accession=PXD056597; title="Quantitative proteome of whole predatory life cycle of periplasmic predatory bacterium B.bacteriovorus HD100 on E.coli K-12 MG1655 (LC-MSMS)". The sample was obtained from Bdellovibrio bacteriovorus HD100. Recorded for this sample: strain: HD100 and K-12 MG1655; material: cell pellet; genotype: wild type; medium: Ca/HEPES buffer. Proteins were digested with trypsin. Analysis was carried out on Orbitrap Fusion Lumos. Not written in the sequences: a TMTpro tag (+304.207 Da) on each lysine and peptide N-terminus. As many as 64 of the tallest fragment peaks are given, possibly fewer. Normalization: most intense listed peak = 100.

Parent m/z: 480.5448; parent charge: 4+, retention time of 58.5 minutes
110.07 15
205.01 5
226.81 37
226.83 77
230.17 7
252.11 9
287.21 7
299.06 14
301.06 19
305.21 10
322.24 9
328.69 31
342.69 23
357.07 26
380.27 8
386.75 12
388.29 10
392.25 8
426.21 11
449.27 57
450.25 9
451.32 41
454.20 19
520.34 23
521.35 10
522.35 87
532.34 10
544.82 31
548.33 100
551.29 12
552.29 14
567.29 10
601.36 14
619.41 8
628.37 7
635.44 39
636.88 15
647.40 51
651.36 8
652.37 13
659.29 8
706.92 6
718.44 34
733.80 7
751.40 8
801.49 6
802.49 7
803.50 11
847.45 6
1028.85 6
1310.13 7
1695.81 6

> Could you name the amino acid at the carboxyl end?
K, lysine.

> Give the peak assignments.
451.32	y_1+
522.35	y_2+
635.44	y_3+
386.75	y_4++
544.82	y_7++
601.36	y_8++
636.88	y_9++
392.25	b_1+
449.27	b_2+
548.33	b_3+
647.40	b_4+
718.44	b_5+
628.37	y_9-NH3++
520.34	a_3+
619.41	a_4+
252.11	int. NH
454.20	int. TTNH
110.07	imm H
305.21	whole tag

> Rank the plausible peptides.
#1 SGVVAITTNHIAK | near certain, 99%

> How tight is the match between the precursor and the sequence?
Error in ppm: +0.2 (calculated m/z 480.5447).

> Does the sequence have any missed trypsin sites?
Missed sites: 0.

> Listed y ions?
y1, y2, y3, y4, y7, y8 and y9.

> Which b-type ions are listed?
b1, b2, b3, b4 and b5.